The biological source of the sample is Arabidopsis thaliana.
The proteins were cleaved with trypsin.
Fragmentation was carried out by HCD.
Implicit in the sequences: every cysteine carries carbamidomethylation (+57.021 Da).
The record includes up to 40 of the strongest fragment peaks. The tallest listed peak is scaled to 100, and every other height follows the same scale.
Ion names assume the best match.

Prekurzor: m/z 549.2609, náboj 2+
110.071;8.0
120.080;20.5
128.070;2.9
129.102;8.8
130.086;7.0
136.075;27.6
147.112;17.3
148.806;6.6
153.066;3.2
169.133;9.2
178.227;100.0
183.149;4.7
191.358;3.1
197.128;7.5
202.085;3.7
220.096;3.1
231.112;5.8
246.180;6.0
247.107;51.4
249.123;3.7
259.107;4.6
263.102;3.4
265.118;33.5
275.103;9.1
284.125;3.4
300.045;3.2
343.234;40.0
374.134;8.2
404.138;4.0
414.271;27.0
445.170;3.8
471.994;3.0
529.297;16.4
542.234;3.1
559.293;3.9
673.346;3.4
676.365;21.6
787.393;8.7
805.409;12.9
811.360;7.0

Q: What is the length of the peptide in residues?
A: The peptide is 9 residues long.

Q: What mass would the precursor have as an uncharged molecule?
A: M = (m/z − 1.00728) × 2 = 1096.507 Da.

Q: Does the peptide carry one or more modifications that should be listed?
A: Nope.

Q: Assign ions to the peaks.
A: 147.112 = y1 +K, 246.180 = y2 +V, 343.234 = y3 +P, 414.271 = y4 +A, 529.297 = y5 +D, 676.365 = y6 +F, 805.409 = y7 +E, 129.102 = y1-H2O, 130.086 = y1-NH3, 787.393 = y7-H2O, 275.103 = b2-H2O, 265.118 = a2, 169.133 = PV-CO internal, 197.128 = PV internal, 263.102 = FD internal, 284.125 = DAP internal, 120.080 = imm F, 136.075 = imm Y

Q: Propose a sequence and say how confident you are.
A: EYEFDAPVK - secure

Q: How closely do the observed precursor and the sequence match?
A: The expected m/z is 549.2611, making the error -0.4 ppm.

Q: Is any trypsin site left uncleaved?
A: There are none.

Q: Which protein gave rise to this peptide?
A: Protease Do-like 9 (DEGP9, Q9FL12), residues 474 to 482 (not unique: other genes encoding it, 1).